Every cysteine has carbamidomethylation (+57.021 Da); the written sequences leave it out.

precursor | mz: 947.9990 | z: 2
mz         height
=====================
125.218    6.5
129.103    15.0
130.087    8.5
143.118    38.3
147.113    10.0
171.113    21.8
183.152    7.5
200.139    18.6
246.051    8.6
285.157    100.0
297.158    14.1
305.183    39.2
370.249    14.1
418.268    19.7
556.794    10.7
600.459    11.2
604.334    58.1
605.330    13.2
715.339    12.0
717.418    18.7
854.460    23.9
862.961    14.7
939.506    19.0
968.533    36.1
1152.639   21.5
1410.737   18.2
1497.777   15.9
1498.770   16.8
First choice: GINISEEALNHLGEIGTK
Reliability: very high, 99%
PTMs: none
Calculated monoisotopic mass: 1893.9796 Da
Matched intensity: 78%
From protein: RuvB-like 1 (RUVBL1, Q9Y265)
Taxon: Homo sapiens
Measured neutral mass: 1893.983 Da
Order taken from the database: G1-I2, A8-L9, G13-E14, G16-T17
Ion assignments:
y1-H2O+	129.103
y1-NH3+	130.087
a2+	143.118
y1+	147.113
b2+	171.113
b3+	285.157
y3+	305.183
y4+	418.268
y6+	604.334
y7+	717.418
y8+	854.460
y16++	862.961
y9+	968.533
y11+	1152.639
y13+	1410.737
y14+	1497.777
y14+ 13C	1498.770

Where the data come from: Sample: Homo sapiens. Peptides were fragmented with HCD.